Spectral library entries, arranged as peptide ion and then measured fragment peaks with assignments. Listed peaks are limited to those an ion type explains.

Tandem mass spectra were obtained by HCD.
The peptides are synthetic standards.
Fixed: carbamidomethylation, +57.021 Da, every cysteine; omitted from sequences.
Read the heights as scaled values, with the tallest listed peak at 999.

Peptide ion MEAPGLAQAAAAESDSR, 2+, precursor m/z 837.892
155.082	422	internal-PG
172.108	63	internal-AQ-CO
175.119	117	y1
200.103	63	internal-AQ
226.119	165	internal-APG
233.095	251	a2
245.124	50	y2-NH3
261.090	410	b2
262.151	999	y2
268.165	550	internal-PGL
271.141	52	internal-AQA
332.128	170	b3
339.203	352	internal-APGL
464.210	190	y4
467.262	155	internal-PGLAQ
538.300	87	internal-PGLAQA
593.249	90	y5
664.289	227	y6
672.330	122	y14^2
735.327	342	y7
806.364	489	y8
877.401	620	y9
987.451	72	y10-H2O
988.435	148	y10-NH3
1005.460	453	y10
1076.496	599	y11
1189.584	82	y12
1246.604	194	y13
1343.655	258	y14
Match confidence: 0.99

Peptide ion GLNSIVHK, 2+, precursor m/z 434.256
110.071	36	imm H
129.102	40	y1-H2O
130.086	49	y1-NH3
143.118	999	a2
147.113	127	y1
171.113	315	b2
202.083	29	internal-NS
237.135	47	internal-VH
266.161	78	y2-H2O
284.172	238	y2
285.156	34	b3
315.168	26	internal-LNS
340.196	45	y6-H2O^2
340.691	73	y6-NH3^2
349.203	278	y6^2
354.176	39	b4-H2O
365.228	31	y3-H2O
372.188	39	b4
383.240	180	y3
405.745	96	y7^2
425.249	47	precursor-H2O^2
425.744	84	precursor-NH3^2
437.251	29	internal-SIVH
467.259	28	b5-H2O
496.328	103	y4
583.356	320	y5
679.390	77	y6-H2O
680.373	185	y6-NH3
697.399	902	y6
721.395	44	b7
Match confidence: 0.99

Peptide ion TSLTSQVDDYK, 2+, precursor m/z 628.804
129.102	193	y1-H2O
130.086	88	y1-NH3
136.075	73	imm Y
147.113	189	y1
161.092	315	a2
171.077	107	b2-H2O
173.129	145	internal-SL-CO
187.143	94	internal-LT-CO
189.087	388	b2
201.123	69	internal-SL
215.139	126	internal-LT
216.097	75	internal-SQ
284.160	391	b3-H2O
302.172	82	b3
310.176	408	y2
315.165	49	internal-SQV
385.208	71	b4-H2O
403.217	74	b4
425.202	175	y3
540.229	293	y4
569.272	49	y10-H2O^2
639.295	289	y5
750.331	95	y6-NH3
767.355	160	y6
854.388	707	y7
937.426	60	y8-H2O
955.435	999	y8
1068.520	307	y9
1155.545	53	y10
Match confidence: 0.99